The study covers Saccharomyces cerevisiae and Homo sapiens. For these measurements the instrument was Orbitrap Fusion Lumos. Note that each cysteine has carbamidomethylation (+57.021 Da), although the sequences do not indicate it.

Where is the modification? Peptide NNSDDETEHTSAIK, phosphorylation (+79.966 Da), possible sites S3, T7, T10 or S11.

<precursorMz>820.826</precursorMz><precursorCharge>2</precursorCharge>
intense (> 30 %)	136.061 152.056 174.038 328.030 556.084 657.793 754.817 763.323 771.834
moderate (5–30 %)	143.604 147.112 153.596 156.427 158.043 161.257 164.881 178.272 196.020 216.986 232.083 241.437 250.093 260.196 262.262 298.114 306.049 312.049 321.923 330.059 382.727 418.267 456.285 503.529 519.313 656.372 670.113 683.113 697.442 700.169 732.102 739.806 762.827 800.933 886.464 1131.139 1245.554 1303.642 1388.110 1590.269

The ion evidence from y8 at 886.464 and y11 at 1245.554 matches a modified S3 and not a modification on T7. y5 at 519.313, y6 at 656.372 and y11 at 1245.554: consistent with S3, not with T10. Putting the modification on S3 matches y4 at 418.267, y5 at 519.313 and y11 at 1245.554; putting it on S11 does not. Modification site S3, peptide NNS(+79.97)DDETEHTSAIK.

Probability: 0.99
Assignments: 771.834 [precursor-H3PO4 2+] | 657.793 [y12-H3PO4 2+] | 147.112 [y1] | 1245.554 [y11] | 519.313 [y5] | 418.267 [y4] | 260.196 [y2] | 298.114 [b3-H3PO4] | 656.372 [y6] | 886.464 [y8]